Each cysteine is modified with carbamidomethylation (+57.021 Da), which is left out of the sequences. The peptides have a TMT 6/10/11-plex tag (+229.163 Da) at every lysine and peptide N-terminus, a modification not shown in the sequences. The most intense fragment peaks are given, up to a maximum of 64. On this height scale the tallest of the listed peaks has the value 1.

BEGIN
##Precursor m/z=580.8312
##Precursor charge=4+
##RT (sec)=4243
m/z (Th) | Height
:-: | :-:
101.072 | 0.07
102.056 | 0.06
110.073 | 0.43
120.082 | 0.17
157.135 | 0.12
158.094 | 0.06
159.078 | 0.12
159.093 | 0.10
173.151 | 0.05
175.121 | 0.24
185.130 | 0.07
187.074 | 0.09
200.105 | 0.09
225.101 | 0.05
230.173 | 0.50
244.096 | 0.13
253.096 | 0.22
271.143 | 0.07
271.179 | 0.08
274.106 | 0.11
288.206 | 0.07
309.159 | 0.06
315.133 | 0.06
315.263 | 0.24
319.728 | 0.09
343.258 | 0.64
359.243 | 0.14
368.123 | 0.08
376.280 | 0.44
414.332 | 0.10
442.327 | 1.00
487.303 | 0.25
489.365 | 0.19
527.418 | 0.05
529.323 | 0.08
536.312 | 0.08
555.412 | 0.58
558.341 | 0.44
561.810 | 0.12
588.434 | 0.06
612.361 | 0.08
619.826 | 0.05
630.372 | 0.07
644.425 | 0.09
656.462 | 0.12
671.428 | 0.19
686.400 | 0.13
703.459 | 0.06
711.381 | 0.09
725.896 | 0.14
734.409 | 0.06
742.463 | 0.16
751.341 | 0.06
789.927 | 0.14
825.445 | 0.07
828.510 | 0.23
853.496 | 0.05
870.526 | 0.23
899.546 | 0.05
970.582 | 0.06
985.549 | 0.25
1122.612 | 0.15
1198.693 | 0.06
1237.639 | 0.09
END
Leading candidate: IVITGDAALDHDQALAQAIR (0.99)
Formula: C98[13C]4H171N28[15N]O32
Error: +8.9 ppm
Protein: Band 4.1-like protein 2 (Epb41l2, O70318)
Position in protein: 941-960
Order taken from the database: G5-D6
Peaks accounted for:
442.327,b2+
343.258,b1+
555.412,b3+
230.173,whole tag
558.341,y5+
110.073,imm(H)
487.303,y4+
985.549,y9+
315.263,a1+
175.121,y1+
828.510,b6+
870.526,y8+
253.096,internal-DH
671.428,y6+
742.463,y7+
1122.612,y10+
725.896,b12++
359.243,y3+
789.927,b13++
244.096,internal-DQ
157.135,internal-AL-CO
561.810,y10++
656.462,b4+
159.078,internal-TG
274.106,internal-TGD
414.332,a2+
200.105,internal-QA
187.074,internal-DA
1237.639,y11+
711.381,y13++
368.123,internal-DHD
271.179,y2-NH3+
288.206,y2+
101.072,imm(Q)
185.130,internal-AL
825.445,b14++
271.143,internal-AQA
158.094,y1-NH3+
315.133,internal-DQA
970.582,b8+
1198.693,b10+
527.418,a3+
899.546,b7+
853.496,y8-NH3+
225.101,internal-DH-CO

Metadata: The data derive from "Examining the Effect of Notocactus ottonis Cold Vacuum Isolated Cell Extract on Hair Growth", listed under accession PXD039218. Digested with trypsin. The instrument in this experiment was Q Exactive; ions were fragmented by HCD.